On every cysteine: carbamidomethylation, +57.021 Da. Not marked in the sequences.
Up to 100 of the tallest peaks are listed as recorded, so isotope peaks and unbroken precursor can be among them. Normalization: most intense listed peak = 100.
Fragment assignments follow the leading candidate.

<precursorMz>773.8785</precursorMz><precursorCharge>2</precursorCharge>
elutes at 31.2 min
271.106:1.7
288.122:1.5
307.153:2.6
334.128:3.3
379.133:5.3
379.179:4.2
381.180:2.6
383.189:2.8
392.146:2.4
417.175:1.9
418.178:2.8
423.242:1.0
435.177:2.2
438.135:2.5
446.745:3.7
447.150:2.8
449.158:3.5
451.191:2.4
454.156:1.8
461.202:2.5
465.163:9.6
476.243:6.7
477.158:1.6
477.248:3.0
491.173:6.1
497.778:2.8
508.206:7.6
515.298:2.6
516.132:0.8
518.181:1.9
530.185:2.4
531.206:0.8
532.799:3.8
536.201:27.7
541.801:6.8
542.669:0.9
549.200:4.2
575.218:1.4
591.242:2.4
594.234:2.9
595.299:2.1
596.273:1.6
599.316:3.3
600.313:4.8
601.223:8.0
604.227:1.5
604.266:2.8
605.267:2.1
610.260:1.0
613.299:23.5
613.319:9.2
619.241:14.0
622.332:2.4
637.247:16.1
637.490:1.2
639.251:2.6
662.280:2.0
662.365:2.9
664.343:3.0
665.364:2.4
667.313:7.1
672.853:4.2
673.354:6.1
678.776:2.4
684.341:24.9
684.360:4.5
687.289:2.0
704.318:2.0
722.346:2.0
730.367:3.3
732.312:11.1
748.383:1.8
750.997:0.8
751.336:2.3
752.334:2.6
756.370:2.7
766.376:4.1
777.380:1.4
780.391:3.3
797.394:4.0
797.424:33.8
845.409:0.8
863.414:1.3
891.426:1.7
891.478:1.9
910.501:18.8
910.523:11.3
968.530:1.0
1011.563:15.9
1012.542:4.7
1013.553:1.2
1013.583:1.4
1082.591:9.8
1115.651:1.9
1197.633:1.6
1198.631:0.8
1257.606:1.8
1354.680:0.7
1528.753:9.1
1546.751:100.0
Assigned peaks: 476.243 y_4+; 613.299 y_5+ +H; 684.341 y_6+ +A; 797.424 y_7+ +I; 910.501 y_8+ +I; 1011.563 y_9+ +T; 1082.591 y_10+ +A; 541.801 y_10++; 1197.633 y_11+ +D; 599.316 y_11++; 672.853 y_12++ +F; 730.367 y_13++ +D; 465.163 b_4+; 536.201 b_5+ +A; 637.247 b_6+ +T; 863.414 b_8+ +II; 595.299 y_5-H2O+; 596.273 y_5-NH3+; 667.313 y_6-NH3+; 780.391 y_7-NH3+; 446.745 y_8-H2O++; 497.778 y_9-NH3++; 532.799 y_10-H2O++; 664.343 y_12-NH3++; 447.150 b_4-H2O+; 518.181 b_5-H2O+; 619.241 b_6-H2O+; 732.312 b_7-H2O+; 845.409 b_8-H2O+; 508.206 a_5+; 1546.751 precursor+; 477.248 y_4+ isotope; 673.354 y_12++ isotope; 1198.631 y_11+ isotope
Peptide: SDFDATIIAHTEAR (confidence 99%)
Error: +0.1 ppm
Share of listed intensity explained: 67%
Source protein: ABC transporter, periplasmic substrate-binding protein (BruAb2_0952, Q576V0)
Protein positions: 390-403
Observed mass: 1545.742 Da
Residues the ladder does not order: T11-R14

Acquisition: This one is from Brucella abortus. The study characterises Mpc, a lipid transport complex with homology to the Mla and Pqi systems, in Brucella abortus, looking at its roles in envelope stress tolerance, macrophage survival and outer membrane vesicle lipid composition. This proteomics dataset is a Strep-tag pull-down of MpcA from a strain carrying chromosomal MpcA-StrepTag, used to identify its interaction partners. Experimental condition: material: cell lysate; extract: Strep-tag affinity pull-down of MpcA (MagStrep XT beads). The digest was prepared with trypsin. The experiment used timsTOF Pro as its mass spectrometer.